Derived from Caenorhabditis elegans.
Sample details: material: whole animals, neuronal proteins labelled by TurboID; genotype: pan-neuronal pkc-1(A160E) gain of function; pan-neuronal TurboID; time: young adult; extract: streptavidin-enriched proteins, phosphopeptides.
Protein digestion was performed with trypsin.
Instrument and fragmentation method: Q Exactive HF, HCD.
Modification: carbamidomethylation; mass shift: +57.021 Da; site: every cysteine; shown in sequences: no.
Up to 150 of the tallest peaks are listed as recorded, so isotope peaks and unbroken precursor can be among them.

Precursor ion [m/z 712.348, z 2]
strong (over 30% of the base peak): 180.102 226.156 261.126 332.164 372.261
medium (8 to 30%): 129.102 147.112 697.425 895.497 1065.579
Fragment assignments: y1-H2O 129.102; y1 147.112; internal-PK 226.156; b2 261.126; b3 332.164; y3 372.261; y6 697.425; y8-H3PO4 895.497
Putative IDs:
1) LM(ox)AVES(ph)PEVPKK (confidence 99%)
Mods: oxidation on M2 and phosphorylation on S6; Formula: C59H103N14O22PS; Calculated mass: 1422.6830 Da; Explained intensity: 77%; Bond coverage: 5 of 11; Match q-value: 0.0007; Neutral mass: 1422.681 Da; Order taken from the database: L1-M2, V4-S6, P7-V9, P10-K11